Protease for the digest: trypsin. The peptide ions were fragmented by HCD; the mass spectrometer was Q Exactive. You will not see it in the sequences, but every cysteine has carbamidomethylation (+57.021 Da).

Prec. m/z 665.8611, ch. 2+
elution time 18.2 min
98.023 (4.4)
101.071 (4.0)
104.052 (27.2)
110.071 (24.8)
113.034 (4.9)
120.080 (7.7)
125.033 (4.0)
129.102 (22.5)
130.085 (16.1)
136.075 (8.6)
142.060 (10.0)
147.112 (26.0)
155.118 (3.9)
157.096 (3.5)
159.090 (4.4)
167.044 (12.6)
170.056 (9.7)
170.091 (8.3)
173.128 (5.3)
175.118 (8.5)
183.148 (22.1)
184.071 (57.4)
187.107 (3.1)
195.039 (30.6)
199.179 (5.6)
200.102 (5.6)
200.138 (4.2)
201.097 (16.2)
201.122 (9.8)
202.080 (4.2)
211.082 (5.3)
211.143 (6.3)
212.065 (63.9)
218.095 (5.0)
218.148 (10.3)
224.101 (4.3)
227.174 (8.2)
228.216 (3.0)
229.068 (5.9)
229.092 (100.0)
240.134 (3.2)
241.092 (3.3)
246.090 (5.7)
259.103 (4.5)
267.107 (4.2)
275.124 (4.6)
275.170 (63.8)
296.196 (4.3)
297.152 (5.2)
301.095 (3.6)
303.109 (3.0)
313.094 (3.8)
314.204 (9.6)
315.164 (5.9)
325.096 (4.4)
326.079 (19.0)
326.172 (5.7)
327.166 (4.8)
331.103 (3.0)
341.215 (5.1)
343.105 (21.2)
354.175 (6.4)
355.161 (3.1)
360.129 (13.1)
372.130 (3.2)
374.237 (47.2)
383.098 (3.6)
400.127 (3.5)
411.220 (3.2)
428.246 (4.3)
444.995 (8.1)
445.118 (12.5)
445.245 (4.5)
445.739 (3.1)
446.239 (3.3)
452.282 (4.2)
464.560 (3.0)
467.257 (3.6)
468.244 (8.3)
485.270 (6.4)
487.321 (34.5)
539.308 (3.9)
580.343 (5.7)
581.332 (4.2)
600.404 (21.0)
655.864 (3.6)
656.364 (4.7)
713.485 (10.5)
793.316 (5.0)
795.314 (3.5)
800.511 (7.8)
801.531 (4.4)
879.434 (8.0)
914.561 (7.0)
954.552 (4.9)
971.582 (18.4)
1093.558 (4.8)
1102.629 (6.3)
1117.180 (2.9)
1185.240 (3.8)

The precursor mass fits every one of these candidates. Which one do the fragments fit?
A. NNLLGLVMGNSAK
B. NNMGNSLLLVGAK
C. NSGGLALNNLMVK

B. In terms of matched b and y ions, the counts are 4 for A, 13 for B and 3 for C.

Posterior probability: 99%
What each peak is: y_1 (147.11), y_2 (218.15), y_3 (275.17), y_4 (374.24), y_5 (487.32), y_6 (600.40), y_7 (713.49), y_8 (800.51), y_9 (914.56), y_10 (971.58), y_11 (1102.63), b_2 (229.09), b_3 (360.13), y_1-H2O (129.10), y_1-NH3 (130.09), y_2-H2O (200.14), y_2-NH3 (201.12), y_10-NH3 (954.55), b_2-H2O (211.08), b_2-NH3 (212.07), b_3-NH3 (343.11), b_4-NH3 (400.13), a_2 (201.10), internal VG (157.10), internal NS-H2O (184.07), internal LL-CO (199.18), internal NS (202.08), internal NM-CO (218.10), internal LL (227.17), internal GNS-H2O (241.09), internal NM (246.09), internal GNS (259.10), internal SLL-H2O (296.20), internal NSL-H2O (297.15), internal NMG (303.11), internal SLL (314.20), internal NSL (315.16), internal LVGA (341.22), internal NSLL (428.25), M immonium (104.05)